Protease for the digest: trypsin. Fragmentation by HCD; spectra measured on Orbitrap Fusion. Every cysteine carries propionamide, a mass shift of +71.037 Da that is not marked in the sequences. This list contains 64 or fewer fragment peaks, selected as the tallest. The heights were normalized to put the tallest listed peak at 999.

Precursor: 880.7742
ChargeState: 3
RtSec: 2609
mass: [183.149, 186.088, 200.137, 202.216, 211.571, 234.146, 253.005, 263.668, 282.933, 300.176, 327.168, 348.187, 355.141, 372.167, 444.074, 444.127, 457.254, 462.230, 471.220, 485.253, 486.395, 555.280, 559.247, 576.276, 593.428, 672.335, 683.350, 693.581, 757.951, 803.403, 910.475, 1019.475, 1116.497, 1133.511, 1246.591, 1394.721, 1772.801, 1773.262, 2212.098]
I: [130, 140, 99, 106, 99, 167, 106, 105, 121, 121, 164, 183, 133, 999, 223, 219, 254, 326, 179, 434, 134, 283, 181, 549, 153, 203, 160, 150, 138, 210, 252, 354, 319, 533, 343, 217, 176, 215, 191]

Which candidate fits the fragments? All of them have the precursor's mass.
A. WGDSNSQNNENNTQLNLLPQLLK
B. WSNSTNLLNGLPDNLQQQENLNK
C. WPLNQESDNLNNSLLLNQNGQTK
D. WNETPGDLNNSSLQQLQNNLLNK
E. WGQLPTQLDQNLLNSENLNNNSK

Candidate E, WGQLPTQLDQNLLNSENLNNNSK. Matched b and y ion counts: 0 for A, 1 for B, 0 for C, 0 for D and 12 for E.

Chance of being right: 0.99
Labelled peaks:
234.146,y2
348.187,y3
462.230,y4
576.276,y5
803.403,y7
1019.475,y9
1133.511,y10
1246.591,y11
372.167,b3
485.253,b4
683.350,b6
1394.721,b12
559.247,y5-NH3
672.335,y6-NH3
1116.497,y10-NH3
355.141,b3-NH3
457.254,a4
186.088,int GQ
327.168,int PTQ
471.220,int LDQN
555.280,int PTQLD